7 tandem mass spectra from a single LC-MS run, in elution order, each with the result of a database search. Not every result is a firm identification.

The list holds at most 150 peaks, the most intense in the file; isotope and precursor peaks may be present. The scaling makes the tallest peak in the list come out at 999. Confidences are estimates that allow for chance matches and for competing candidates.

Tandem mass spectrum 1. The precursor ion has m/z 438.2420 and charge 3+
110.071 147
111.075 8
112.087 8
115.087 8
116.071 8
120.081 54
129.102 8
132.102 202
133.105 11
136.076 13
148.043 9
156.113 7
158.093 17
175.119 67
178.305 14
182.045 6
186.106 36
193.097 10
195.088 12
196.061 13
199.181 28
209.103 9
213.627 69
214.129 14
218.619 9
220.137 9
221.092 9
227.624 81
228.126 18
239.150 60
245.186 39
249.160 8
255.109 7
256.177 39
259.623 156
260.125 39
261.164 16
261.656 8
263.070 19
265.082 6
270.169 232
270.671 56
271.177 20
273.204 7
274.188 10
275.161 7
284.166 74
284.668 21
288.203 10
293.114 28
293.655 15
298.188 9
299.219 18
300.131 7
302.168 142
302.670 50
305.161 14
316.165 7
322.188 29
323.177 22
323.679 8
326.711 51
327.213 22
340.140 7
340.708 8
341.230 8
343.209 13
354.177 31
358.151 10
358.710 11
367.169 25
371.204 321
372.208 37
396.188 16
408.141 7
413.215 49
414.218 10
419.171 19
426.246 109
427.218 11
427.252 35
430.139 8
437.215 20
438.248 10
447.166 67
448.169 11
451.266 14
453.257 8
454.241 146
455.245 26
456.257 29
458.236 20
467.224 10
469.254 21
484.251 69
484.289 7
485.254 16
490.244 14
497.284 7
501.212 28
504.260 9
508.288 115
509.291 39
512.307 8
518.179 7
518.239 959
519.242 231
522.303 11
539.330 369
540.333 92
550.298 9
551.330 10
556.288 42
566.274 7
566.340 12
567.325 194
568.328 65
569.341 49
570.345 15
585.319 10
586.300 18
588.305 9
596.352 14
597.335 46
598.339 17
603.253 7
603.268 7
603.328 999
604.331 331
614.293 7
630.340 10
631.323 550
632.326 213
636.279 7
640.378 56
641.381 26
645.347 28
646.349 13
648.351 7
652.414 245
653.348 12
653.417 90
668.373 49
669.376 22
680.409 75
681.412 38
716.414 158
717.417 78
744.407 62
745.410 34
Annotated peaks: no ion series assigned
Sequence: no peptide assigned
Neutral mass: 1311.704 Da

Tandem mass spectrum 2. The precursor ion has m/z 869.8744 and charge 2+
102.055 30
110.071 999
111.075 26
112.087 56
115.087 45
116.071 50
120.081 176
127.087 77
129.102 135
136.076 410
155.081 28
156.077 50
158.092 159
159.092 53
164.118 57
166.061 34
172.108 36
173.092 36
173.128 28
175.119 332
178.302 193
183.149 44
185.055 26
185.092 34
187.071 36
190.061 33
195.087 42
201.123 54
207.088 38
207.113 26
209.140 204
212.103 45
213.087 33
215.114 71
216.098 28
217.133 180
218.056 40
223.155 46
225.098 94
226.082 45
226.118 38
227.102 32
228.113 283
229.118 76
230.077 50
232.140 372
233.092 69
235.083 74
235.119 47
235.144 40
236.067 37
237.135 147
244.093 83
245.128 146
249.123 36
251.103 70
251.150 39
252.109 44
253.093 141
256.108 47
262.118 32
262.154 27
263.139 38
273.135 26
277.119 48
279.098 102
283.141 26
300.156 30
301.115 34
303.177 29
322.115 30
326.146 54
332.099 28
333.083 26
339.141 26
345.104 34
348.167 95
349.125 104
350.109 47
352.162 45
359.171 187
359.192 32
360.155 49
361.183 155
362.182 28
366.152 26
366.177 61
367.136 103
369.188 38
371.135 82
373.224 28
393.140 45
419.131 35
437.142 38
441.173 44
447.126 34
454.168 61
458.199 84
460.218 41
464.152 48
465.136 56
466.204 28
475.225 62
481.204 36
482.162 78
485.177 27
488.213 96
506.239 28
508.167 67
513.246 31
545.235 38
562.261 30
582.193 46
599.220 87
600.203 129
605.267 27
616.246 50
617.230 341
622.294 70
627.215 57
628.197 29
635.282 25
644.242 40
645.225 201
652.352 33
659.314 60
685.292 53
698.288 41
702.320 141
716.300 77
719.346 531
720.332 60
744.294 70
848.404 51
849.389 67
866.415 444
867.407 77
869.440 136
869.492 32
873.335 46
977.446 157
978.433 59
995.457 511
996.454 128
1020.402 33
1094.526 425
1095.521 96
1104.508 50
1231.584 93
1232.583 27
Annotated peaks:
- y(1) +R, 175.12
- y(2) +G, 232.14
- y(3) +E, 361.18
- y(4) +N, 475.23
- y(5) +F, 622.29
- y(6) +P, 719.35
- y(7) +F, 866.42
- y(8) +E, 995.46
- y(9) +V, 1094.53
- y(10) +H, 1231.58
- b(2) +YD, 279.10
- b(3) +N, 393.14
- b(4) +N[Deamidated], 508.17
- b(5) +H, 645.23
- b(6) +V, 744.29
- b(7) +E, 873.34
- b(8) +F, 1020.40
- y(1)-NH3, 158.09
- y(2)-NH3, 215.11
- y(4)-NH3, 458.20
- y(5)-NH3, 605.27
- y(6)-NH3, 702.32
- y(7)-H2O, 848.40
- y(7)-NH3, 849.39
- y(8)-H2O, 977.45
- y(8)-NH3, 978.43
- b(5)-H2O, 627.22
- b(5)-NH3, 628.20
- a(2), 251.10
- a(5), 617.23
- a(6), 716.30
- int(EG), 187.07
- int(VE-CO), 201.12
- int(HV-CO), 209.14
- int(NE-CO), 216.10
- int(FP-CO), 217.13
- int(N[Deamidated]H-CO), 225.10
- int(NE-H2O), 226.08
- int(VE), 229.12
- int(DN), 230.08
- int(HV), 237.14
- int(NE), 244.09
- int(FP), 245.13
- int(EF-CO), 249.12
- int(N[Deamidated]H), 253.09
- int(FN), 262.12
- int(EF), 277.12
- int(NEG), 301.12
- int(DNN[Deamidated]), 345.10
- int(HVE-H2O), 348.17
- int(N[Deamidated]HV), 352.16
- int(PFN), 359.17
- int(HVE), 366.18
- int(NN[Deamidated]H), 367.14
- int(NN[Deamidated]HV), 466.20
- int(N[Deamidated]HVE), 481.20
- int(DNN[Deamidated]H), 482.16
- int(PFNE), 488.21
- int(FPFN), 506.24
- int(HVEF), 513.25
- int(PFNEG), 545.24
- imm(E), 102.06
- imm(H), 110.07
- imm(R-NH3), 112.09
- imm(F), 120.08
- imm(Y), 136.08
- imm(H) M+1, 111.08
- y(3) M+1, 362.18
- y(8) M+1, 996.45
- y(9) M+1, 1095.52
- y(10) M+1, 1232.58
Sequence: YDNN[Deamidated]HVEFPFNEGR
Conf.: 95%
Lower-ranked matches: none
Formula: C77H103N21O26
Error: -2.3 ppm
Neutral mass: 1737.734 Da
Order taken from the database: Y1-D2

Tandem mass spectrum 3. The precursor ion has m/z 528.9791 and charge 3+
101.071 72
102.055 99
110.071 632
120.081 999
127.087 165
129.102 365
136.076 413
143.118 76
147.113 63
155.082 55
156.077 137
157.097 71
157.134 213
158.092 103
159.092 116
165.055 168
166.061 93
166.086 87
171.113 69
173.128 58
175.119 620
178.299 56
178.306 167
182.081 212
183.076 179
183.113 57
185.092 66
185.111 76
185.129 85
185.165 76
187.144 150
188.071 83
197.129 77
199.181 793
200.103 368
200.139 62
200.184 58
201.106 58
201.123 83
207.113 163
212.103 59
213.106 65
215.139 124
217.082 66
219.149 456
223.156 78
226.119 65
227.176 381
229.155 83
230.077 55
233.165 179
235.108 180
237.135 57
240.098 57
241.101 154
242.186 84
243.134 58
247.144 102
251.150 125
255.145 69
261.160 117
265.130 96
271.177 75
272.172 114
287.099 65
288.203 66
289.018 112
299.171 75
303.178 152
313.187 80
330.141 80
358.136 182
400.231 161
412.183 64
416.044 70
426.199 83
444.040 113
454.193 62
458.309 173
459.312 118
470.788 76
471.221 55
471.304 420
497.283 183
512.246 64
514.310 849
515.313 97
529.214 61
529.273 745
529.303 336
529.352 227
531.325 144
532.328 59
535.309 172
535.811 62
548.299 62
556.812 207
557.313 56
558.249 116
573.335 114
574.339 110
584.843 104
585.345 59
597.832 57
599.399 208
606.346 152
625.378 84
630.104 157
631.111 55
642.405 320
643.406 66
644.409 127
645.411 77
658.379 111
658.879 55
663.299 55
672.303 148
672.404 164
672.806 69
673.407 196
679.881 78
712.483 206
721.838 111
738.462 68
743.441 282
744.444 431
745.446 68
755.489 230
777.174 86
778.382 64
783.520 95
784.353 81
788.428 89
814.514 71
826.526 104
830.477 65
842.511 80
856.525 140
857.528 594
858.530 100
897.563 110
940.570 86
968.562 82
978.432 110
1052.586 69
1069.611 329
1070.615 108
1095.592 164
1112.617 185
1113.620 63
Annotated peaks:
- y(1) +R, 175.12
- y(4) +PAK[Carbamyl], 514.31
- y(5) +K, 642.41
- y(6) +L, 755.49
- y(7) +A, 826.53
- y(8) +N, 940.57
- y(8) 2+, 470.79
- y(10) +GD, 1112.62
- y(10) 2+, 556.81
- y(11) 2+ +V, 606.35
- y(12) 2+ +F, 679.88
- b(2) +IL, 227.18
- b(11) 2+, 584.84
- y(1)-NH3, 158.09
- y(3)-NH3, 400.23
- y(4)-NH3, 497.28
- y(5)-NH3, 625.38
- y(6)-NH3, 738.46
- y(10)-NH3, 1095.59
- y(10)-NH3 2+, 548.30
- y(11)-NH3 2+, 597.83
- a(2), 199.18
- int(GDN), 287.10
- int(NAL), 299.17
- int(GDNA), 358.14
- imm(F), 120.08
- a(2) M+1, 200.18
- y(4) M+1, 515.31
- y(10) 2+ M+1, 557.31
- b(11) 2+ M+1, 585.35
- y(5) M+1, 643.41
- y(10) M+1, 1113.62
Sequence: ILFVGDNALKPAK[Carbamyl]R
Conf.: 85%
Lower-ranked matches: none
Formula: C72H121N21O19
Error: +0.4 ppm
Neutral mass: 1583.915 Da
Order taken from the database: G5-D6, A12-K13

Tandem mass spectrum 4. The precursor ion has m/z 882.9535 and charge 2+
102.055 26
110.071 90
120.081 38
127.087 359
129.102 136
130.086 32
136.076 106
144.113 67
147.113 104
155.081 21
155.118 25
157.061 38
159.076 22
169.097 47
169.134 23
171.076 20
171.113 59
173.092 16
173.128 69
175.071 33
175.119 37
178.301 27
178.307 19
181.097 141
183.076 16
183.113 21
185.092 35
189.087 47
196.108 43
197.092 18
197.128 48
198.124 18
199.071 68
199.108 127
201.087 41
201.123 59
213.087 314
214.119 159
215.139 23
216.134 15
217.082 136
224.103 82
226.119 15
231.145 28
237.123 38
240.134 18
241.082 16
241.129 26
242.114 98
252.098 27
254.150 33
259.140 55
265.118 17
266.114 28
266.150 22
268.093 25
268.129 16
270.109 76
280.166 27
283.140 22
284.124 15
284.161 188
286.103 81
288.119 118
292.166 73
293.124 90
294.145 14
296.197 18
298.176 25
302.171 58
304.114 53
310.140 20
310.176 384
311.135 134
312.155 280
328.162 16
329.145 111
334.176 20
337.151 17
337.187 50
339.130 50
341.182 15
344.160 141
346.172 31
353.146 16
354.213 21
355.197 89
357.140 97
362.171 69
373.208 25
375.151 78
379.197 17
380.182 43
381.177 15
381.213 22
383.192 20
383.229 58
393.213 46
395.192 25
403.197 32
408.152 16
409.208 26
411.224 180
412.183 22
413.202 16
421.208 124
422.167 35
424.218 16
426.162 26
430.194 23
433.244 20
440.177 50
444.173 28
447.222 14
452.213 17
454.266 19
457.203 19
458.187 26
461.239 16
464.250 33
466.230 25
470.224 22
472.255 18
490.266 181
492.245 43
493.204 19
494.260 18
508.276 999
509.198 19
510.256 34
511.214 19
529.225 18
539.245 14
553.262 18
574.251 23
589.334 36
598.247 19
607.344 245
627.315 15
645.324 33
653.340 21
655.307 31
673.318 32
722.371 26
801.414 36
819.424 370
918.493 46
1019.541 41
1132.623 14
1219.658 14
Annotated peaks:
- y(1) +K, 147.11
- y(2) +Y, 310.18
- y(3) +T, 411.22
- y(4) +P, 508.28
- y(5) +V, 607.34
- y(6) +D, 722.37
- y(7) +P, 819.42
- y(8) +V, 918.49
- y(9) +T, 1019.54
- y(10) +I, 1132.62
- y(11) +S, 1219.66
- b(2) +K[Carbamyl]S, 259.14
- b(3) +S, 346.17
- y(1)-H2O, 129.10
- y(1)-NH3, 130.09
- y(2)-H2O, 292.17
- y(3)-H2O, 393.21
- y(4)-H2O, 490.27
- y(5)-H2O, 589.33
- y(7)-H2O, 801.41
- b(2)-H2O, 241.13
- b(2)-NH3, 242.11
- b(3)-H2O, 328.16
- b(3)-NH3, 329.15
- b(4)-H2O, 457.20
- b(4)-NH3, 458.19
- b(5)-NH3, 529.23
- a(1), 144.11
- a(2), 231.15
- int(SEA-H2O), 270.11
- int(TVP-H2O), 280.17
- int(SIT-H2O), 284.16
- int(SSE-H2O), 286.10
- int(SEA), 288.12
- int(TVP), 298.18
- int(SIT), 302.17
- int(SSE), 304.11
- int(VPD), 312.16
- int(PTY-H2O), 344.16
- int(PTY), 362.17
- int(ASIT), 373.21
- int(SSEA), 375.15
- int(PDVP), 409.21
- int(TVPD), 413.20
- int(VPTY), 461.24
- int(PDVPT), 510.26
- int(PDVPTY), 673.32
- imm(E), 102.06
- imm(Y), 136.08
Sequence: K[Carbamyl]SSEASITVPDVPTYK
Conf.: 75%
Lower-ranked matches: [Carbamyl]-KSSEASITVPDVPTYK (confidence 15%)
Neutral mass: 1763.892 Da

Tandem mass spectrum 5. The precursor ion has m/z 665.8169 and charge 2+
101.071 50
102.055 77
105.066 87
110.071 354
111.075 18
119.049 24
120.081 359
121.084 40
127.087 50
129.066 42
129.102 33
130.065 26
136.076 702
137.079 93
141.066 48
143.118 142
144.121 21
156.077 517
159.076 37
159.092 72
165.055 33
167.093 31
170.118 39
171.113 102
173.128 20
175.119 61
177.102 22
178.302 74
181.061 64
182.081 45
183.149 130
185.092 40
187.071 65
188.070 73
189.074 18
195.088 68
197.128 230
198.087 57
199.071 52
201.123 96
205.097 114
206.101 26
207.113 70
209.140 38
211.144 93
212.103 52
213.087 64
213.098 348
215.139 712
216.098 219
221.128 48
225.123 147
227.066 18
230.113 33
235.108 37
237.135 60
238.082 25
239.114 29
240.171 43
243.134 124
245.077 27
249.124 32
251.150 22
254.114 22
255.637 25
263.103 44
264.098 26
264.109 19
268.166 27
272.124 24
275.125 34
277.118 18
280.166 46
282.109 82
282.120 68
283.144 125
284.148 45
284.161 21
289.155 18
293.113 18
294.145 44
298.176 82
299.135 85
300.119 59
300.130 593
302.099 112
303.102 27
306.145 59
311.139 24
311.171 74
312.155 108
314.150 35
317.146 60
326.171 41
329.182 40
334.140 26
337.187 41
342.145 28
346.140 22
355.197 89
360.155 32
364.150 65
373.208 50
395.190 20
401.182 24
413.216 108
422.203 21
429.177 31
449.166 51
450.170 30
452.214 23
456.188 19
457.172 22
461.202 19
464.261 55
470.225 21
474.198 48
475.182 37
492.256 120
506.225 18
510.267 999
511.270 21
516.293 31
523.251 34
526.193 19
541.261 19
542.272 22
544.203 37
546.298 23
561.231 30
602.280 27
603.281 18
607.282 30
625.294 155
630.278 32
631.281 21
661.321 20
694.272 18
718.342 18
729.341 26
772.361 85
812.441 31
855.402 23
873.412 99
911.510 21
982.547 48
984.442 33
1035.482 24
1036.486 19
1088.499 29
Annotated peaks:
- y(1) +H, 156.08
- y(2) +G, 213.10
- y(3) +S, 300.13
- y(4) +L, 413.22
- y(5) +P, 510.27
- y(6) +D, 625.29
- y(7) +F, 772.36
- y(8) +T, 873.41
- y(10) +SQ, 1088.50
- b(2) +EL, 243.13
- y(2)-H2O, 195.09
- y(3)-H2O, 282.12
- y(5)-H2O, 492.26
- y(6)-H2O, 607.28
- y(8)-H2O, 855.40
- y(9)-NH3, 984.44
- b(2)-H2O, 225.12
- b(3)-H2O, 312.16
- b(5)-H2O, 541.26
- a(1), 102.06
- a(2), 215.14
- int(LS-CO), 173.13
- int(PL-CO), 183.15
- int(DP-CO), 185.09
- int(SQ-H2O), 198.09
- int(LS), 201.12
- int(PL), 211.14
- int(QT-H2O), 212.10
- int(DP), 213.09
- int(SQ), 216.10
- int(TF-CO), 221.13
- int(QT), 230.11
- int(FD-CO), 235.11
- int(TF), 249.12
- int(FD), 263.10
- int(PLS-H2O), 280.17
- int(PLS), 298.18
- int(SQT-H2O), 299.14
- int(LSQ-H2O), 311.17
- int(SQT), 317.15
- int(DPL), 326.17
- int(LSQ), 329.18
- int(TFD-H2O), 346.14
- int(PLSG), 355.20
- int(FDP), 360.16
- int(TFD), 364.15
- int(TFDP), 461.20
- imm(Q), 101.07
- imm(H), 110.07
- imm(F), 120.08
- imm(H) M+1, 111.08
- imm(F) M+1, 121.08
- int(FD) M+1, 264.11
- y(5) M+1, 511.27
Sequence: ELSQTFDPLSGH
Conf.: 99%
Lower-ranked matches: none
Formula: C58H87N15O21
Error: -0.6 ppm
Neutral mass: 1329.619 Da
Order taken from the database: E1-L2, S3-Q4

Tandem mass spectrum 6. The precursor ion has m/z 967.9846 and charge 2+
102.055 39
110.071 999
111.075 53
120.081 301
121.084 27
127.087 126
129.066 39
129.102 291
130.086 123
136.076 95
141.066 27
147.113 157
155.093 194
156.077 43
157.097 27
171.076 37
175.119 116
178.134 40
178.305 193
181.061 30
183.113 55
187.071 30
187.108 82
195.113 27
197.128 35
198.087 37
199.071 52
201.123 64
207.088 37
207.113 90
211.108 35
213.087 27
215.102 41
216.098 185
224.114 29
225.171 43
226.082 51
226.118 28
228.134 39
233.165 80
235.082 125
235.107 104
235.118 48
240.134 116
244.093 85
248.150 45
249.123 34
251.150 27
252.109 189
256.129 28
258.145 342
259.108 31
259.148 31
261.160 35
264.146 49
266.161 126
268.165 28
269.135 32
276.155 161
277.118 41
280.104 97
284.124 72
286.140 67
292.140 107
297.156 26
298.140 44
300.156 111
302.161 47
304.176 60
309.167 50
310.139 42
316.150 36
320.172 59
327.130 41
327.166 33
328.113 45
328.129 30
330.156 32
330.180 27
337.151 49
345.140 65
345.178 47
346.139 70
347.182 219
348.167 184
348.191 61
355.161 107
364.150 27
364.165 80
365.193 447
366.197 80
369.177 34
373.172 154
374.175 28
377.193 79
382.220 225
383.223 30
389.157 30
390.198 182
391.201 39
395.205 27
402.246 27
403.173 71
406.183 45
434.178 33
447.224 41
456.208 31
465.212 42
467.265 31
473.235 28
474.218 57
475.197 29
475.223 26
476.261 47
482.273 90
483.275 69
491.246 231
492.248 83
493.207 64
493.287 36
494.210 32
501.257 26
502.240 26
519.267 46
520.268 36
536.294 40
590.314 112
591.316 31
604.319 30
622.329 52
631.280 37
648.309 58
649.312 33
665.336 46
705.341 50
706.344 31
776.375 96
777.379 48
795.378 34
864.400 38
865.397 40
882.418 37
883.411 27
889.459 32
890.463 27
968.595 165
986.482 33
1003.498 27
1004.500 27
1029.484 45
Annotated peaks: no ion series assigned
Sequence: unassigned
Neutral mass: 1933.955 Da

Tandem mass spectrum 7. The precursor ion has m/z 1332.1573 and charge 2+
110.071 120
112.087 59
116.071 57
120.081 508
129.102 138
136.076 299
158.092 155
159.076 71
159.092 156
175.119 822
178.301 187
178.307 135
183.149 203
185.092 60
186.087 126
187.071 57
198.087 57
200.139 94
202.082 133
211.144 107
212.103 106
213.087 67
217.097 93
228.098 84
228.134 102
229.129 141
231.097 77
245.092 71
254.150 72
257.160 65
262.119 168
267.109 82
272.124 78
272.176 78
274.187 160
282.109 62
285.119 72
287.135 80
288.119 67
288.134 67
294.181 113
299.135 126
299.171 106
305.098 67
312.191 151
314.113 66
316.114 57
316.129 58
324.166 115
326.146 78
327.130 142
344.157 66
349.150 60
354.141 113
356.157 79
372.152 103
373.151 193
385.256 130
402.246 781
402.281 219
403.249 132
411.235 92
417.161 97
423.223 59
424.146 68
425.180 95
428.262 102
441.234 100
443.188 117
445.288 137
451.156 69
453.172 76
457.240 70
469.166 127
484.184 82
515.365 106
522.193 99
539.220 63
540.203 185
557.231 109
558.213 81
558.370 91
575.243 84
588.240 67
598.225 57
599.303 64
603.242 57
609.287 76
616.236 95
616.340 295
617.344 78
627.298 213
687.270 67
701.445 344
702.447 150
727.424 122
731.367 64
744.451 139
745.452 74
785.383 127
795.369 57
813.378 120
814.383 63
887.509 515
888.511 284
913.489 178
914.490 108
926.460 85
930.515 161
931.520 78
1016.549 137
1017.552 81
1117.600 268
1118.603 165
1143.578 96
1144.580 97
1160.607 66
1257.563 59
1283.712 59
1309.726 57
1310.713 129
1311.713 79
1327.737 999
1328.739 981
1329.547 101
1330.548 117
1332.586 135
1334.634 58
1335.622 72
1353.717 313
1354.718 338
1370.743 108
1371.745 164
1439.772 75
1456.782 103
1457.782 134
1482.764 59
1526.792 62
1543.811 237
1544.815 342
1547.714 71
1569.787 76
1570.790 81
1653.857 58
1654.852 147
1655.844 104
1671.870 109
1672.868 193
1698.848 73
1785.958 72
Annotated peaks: no ion series assigned
Sequence: no confident match
Neutral mass: 2662.300 Da

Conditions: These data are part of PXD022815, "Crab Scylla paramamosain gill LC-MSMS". The sample material stems from Scylla paramamosain. Gill proteins extracted with 8 M urea and sonication, cleaned up, separated by SDS-PAGE in five fractions, in-gel trypsin digestion, fractions pooled; C18 nanoLC with 194 min gradient on Orbitrap Fusion Lumos, DDA HCD; MaxQuant LFQ. The protein sample was treated with trypsin for digestion. Instrument and fragmentation method: Orbitrap Fusion Lumos, HCD.